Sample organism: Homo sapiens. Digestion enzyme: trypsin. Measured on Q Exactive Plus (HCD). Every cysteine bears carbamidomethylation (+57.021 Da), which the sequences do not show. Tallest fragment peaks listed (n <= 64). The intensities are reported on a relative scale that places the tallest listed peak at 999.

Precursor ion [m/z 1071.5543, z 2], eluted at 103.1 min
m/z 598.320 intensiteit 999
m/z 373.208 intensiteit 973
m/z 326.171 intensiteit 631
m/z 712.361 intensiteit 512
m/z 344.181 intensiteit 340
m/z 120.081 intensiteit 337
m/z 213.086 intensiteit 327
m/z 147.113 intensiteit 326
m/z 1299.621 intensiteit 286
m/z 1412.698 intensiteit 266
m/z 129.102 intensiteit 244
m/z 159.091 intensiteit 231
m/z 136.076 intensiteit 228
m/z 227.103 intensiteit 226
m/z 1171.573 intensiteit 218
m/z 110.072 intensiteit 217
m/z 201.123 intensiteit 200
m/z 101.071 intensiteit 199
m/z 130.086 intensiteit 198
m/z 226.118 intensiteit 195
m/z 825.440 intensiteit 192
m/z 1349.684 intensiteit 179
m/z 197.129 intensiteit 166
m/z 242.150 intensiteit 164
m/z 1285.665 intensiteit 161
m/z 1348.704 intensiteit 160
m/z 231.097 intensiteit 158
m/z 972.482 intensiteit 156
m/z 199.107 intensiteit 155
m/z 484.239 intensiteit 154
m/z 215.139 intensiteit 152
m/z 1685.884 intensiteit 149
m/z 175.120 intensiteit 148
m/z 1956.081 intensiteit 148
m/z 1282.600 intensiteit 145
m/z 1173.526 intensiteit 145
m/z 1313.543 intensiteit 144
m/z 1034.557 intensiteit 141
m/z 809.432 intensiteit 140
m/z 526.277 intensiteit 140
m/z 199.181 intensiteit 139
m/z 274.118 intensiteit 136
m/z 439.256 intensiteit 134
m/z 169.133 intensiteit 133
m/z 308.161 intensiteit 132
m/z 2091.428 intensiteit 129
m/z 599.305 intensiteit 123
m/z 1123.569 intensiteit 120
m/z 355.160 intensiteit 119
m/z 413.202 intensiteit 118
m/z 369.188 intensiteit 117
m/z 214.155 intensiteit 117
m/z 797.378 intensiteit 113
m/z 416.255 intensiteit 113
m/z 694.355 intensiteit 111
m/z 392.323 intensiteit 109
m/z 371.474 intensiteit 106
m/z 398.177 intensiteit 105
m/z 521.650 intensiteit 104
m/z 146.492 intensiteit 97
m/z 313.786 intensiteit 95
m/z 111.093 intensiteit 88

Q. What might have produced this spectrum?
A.
  ETLISWLQAQM(+15.99)LNPQPEK (firm)

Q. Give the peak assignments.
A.
147.113,y1
373.208,y3
598.320,y5
712.361,y6
825.440,y7
972.482,y8
1171.573,y10
1299.621,y11
1412.698,y12
231.097,b2
344.181,b3
129.102,y1-H2O
130.086,y1-NH3
484.239,y4-NH3
694.355,y6-H2O
1282.600,y11-NH3
213.086,b2-H2O
326.171,b3-H2O
439.256,b4-H2O
197.129,int TL-H2O
199.107,int PE-CO
201.123,int IS
214.155,int LQ-CO
215.139,int TL
226.118,int PQ
227.103,int PE
242.150,int LQ
274.118,int SW
355.160,int QPE
101.071,imm. Q
159.091,imm. W